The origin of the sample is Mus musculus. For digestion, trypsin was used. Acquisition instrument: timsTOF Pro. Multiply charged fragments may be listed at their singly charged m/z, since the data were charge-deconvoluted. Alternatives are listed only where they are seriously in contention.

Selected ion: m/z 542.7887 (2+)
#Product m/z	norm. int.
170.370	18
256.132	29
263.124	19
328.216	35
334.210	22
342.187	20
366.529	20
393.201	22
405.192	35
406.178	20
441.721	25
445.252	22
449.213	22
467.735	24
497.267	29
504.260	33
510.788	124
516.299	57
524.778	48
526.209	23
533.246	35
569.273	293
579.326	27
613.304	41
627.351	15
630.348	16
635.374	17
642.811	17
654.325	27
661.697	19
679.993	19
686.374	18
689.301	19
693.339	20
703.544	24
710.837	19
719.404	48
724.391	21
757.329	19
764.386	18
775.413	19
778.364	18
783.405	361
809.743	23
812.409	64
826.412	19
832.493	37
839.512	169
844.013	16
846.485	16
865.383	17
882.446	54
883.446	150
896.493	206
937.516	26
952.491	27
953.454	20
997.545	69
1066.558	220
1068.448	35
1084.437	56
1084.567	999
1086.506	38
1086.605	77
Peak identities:
569.273	y4
783.405	y5
896.493	y6
997.545	y7
516.299	b4
719.404	y5-CH4SO
832.493	y6-CH4SO
510.788	parent-CH4SO++
1084.567	parent
Possible peptides:
- STIK(+86.04)FQM(+15.99)K (confidence 0.90)
Modified residues: hydroxyisobutyrylation on K4 and oxidation on M7; Formula: C48H81N11O15S; Theoretical neutral mass: 1083.5634 Da; Matched intensity: 53%; Bonds covered: 4 of 7; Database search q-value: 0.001; Source protein: Large ribosomal subunit protein uL1 (Rpl10a, P53026); Species: Mus musculus